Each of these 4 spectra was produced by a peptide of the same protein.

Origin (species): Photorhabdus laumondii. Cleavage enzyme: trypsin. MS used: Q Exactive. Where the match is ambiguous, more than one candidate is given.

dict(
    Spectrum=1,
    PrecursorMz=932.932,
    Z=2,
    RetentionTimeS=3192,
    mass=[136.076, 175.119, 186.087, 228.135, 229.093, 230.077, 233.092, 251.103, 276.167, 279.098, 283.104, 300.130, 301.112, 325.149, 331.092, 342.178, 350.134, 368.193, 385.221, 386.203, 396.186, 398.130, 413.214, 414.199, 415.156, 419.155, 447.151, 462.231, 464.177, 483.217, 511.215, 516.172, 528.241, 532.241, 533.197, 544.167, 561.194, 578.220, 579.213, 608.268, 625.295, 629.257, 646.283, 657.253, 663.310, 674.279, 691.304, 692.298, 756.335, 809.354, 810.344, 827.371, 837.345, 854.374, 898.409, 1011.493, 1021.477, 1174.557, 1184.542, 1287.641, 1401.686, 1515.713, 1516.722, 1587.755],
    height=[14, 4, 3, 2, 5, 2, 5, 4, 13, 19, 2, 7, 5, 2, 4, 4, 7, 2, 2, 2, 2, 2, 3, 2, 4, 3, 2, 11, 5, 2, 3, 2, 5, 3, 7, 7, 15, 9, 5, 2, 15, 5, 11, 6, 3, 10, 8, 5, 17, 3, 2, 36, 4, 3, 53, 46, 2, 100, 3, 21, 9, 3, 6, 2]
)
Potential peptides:
#1 YDANNIYLAAMYGETR [99%]
Labelled peaks: 136.076 Y immonium, 175.119 y1, 186.087 int. AN, 228.135 int. NI, 229.093 int. NN, 251.103 a2, 276.167 y2, 279.098 b2, 300.130 int. ANN, 301.112 int. DAN, 342.178 int. NNI, 350.134 b3, 413.214 int. ANNI, 415.156 int. DANN, 447.151 b4-NH3, 462.231 y4, 464.177 b4, 561.194 b5-NH3, 578.220 b5, 608.268 y5-NH3, 625.295 y5, 663.310 a6, 674.279 b6-NH3, 691.304 b6, 692.298 b6 iso1, 756.335 y6, 809.354 y7-H2O, 810.344 y7-NH3, 827.371 y7, 837.345 b7-NH3, 854.374 b7, 898.409 y8, 1011.493 y9, 1174.557 y10, 1287.641 y11, 1401.686 y12, 1515.713 y13, 1516.722 y13 iso1

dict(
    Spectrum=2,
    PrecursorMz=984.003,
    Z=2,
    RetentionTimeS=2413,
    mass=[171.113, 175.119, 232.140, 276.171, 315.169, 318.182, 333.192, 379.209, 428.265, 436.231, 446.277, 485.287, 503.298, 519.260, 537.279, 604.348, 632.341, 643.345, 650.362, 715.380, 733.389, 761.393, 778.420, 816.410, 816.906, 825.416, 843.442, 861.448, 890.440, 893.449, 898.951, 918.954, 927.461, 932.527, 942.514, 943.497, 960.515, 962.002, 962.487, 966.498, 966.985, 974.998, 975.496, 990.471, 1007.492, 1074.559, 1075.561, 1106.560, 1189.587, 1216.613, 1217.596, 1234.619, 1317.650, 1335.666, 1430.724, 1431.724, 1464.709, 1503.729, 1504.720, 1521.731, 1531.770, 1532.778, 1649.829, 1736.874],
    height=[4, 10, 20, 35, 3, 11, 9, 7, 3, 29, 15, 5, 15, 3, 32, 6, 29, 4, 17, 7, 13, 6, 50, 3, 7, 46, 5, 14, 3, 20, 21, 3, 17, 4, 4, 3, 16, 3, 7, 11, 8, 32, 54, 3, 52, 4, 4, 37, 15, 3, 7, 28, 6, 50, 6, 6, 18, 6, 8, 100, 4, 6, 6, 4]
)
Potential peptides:
#1 LGFKGETQVNDQLTGFGR [99%]
Labelled peaks: 171.113 b2, 175.119 y1, 232.140 y2, 276.171 int. FK, 315.169 int. KGE, 318.182 b3, 333.192 int. GFK, 379.209 y3, 428.265 b4-H2O, 436.231 y4, 446.277 b4, 485.287 b5-H2O, 503.298 b5, 537.279 y5, 604.348 a6, 632.341 b6, 650.362 y6, 715.380 b7-H2O, 733.389 b7, 778.420 y7, 816.410 y15-H2O^2, 816.906 y15-NH3^2, 825.416 y15^2, 843.442 b8-H2O, 861.448 b8, 890.440 y16-NH3^2, 893.449 y8, 898.951 y16^2, 918.954 y17-NH3^2, 927.461 y17^2, 932.527 a9, 942.514 b9-H2O, 943.497 b9-NH3, 960.515 b9, 974.998 parent-H2O^2, 975.496 parent-NH3^2, 990.471 y9-NH3, 1007.492 y9, 1074.559 b10, 1075.561 b10 iso1, 1106.560 y10, 1189.587 b11, 1216.613 y11-H2O, 1217.596 y11-NH3, 1234.619 y11, 1317.650 b12, 1335.666 y12, 1430.724 b13, 1431.724 b13 iso1, 1464.709 y13, 1503.729 y14-H2O, 1504.720 y14-H2O iso1, 1521.731 y14, 1531.770 b14, 1532.778 b14 iso1, 1649.829 y15

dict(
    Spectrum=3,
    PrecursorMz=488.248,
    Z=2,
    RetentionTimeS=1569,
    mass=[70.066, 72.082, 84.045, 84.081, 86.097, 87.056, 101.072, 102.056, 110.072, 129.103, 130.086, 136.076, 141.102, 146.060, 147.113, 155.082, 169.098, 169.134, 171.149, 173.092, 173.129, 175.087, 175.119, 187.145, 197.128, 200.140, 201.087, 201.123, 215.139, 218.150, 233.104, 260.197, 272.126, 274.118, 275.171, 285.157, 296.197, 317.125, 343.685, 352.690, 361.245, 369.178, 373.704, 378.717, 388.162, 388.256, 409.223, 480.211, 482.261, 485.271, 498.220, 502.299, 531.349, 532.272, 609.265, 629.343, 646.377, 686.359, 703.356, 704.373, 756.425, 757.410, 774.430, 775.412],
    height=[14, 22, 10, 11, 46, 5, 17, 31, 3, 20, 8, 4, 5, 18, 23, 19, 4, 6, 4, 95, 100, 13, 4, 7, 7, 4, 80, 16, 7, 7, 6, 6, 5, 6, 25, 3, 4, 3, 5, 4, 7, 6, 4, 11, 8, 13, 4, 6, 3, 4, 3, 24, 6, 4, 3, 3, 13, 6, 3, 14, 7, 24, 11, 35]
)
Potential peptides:
#1 AESWNIGAK [99%]
Labelled peaks: 84.045 E-H2O immonium, 84.081 K-NH3 immonium, 86.097 L/I immonium, 87.056 N immonium, 102.056 E immonium, 129.103 y1-H2O, 130.086 y1-NH3, 147.113 y1, 173.092 a2, 200.140 y2-H2O, 201.087 b2, 201.123 y2-NH3, 218.150 y2, 274.118 int. SW, 275.171 y3, 285.157 int. NIG, 388.162 int. SWN, 388.256 y4, 485.271 y5-NH3, 502.299 y5, 775.412 y7

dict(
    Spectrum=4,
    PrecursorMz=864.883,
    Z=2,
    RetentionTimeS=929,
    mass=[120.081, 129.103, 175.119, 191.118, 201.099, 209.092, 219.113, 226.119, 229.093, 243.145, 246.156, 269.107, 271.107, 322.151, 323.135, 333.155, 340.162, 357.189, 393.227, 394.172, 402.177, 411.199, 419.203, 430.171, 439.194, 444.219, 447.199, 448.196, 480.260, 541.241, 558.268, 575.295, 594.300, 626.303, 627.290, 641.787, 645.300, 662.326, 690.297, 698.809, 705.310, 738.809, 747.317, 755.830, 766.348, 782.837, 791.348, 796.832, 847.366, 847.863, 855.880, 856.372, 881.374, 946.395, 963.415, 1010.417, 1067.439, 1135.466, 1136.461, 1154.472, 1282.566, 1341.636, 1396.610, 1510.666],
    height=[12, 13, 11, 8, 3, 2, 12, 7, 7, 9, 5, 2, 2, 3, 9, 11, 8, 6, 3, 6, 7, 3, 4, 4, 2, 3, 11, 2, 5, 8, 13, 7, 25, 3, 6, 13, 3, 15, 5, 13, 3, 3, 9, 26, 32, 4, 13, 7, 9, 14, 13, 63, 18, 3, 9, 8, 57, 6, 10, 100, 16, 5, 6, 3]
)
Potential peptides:
#1 FANNKSGEDGDNSFAR [99%]
Labelled peaks: 120.081 F immonium, 175.119 y1, 191.118 a2, 201.099 int. NN-CO, 219.113 b2, 229.093 int. NN, 243.145 int. NK, 246.156 y2, 333.155 b3, 357.189 int. NNK, 393.227 y3, 419.203 a4, 430.171 b4-NH3, 444.219 int. NNKS, 447.199 b4, 448.196 b4 iso1, 480.260 y4, 558.268 b5-NH3, 575.295 b5, 594.300 y5, 641.787 y12^2, 645.300 b6-NH3, 662.326 b6, 690.297 y13-NH3^2, 698.809 y13^2, 747.317 y14-NH3^2, 755.830 y14^2, 766.348 y7, 782.837 y15-NH3^2, 791.348 y15^2, 855.880 parent-H2O^2, 856.372 parent-NH3^2, 881.374 y8, 946.395 b9-NH3, 963.415 b9, 1010.417 y9, 1067.439 y10, 1135.466 b11, 1136.461 y11-H2O, 1154.472 y11, 1282.566 y12, 1396.610 y13

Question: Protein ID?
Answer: Porin OmpC (ompC, A0A6L9JEQ6).

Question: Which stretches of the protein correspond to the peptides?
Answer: FANNKSGEDGDNSFAR (44-59), LGFKGETQVNDQLTGFGR (60-77), AESWNIGAK (248-256), YDANNIYLAAMYGETR (257-272).

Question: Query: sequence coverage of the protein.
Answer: 59 of 387 residues; coverage 15%.